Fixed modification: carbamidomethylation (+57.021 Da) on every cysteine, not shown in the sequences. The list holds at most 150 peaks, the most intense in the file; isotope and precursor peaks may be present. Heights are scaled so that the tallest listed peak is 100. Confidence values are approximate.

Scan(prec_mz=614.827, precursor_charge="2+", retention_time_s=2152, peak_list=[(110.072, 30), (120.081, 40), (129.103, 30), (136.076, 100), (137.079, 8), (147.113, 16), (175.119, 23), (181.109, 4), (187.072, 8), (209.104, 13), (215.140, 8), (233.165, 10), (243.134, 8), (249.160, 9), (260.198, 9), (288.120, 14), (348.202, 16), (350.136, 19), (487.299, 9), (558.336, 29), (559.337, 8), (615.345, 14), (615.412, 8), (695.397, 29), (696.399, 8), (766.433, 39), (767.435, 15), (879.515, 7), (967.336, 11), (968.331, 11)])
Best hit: ADYIAHAAQLR
Estimated confidence: 99%
Modified residues: none; Molecular formula: C54H85N17O16; Intensity explained: 66%; Bond coverage: 7 of 10; From protein: Heme-binding protein 1 (HEBP1, A0A9L0RVR8); Residues: 190-200; Species: Equus caballus; Precursor neutral mass: 1227.639 Da; Termini: one end was not made by the enzyme
Explained peaks:
Y immonium	136.076
y7	766.433
H immonium	110.072
y6	695.397
y5	558.336
y1	175.119
b3	350.136
y6 2+	348.202
y7 iso1	767.435
int. AH	209.104
y4	487.299
y6 iso1	696.399
y5 iso1	559.337
Y immonium iso1	137.079
b2	187.072
y8	879.515
int. AH-CO	181.109

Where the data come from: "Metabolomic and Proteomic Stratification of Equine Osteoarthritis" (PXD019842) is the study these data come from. Taxon: Equus caballus. Experimental condition: material: synovial fluid; extract: ProteoMiner depleted. The digesting enzyme was trypsin. The data come from Q Exactive.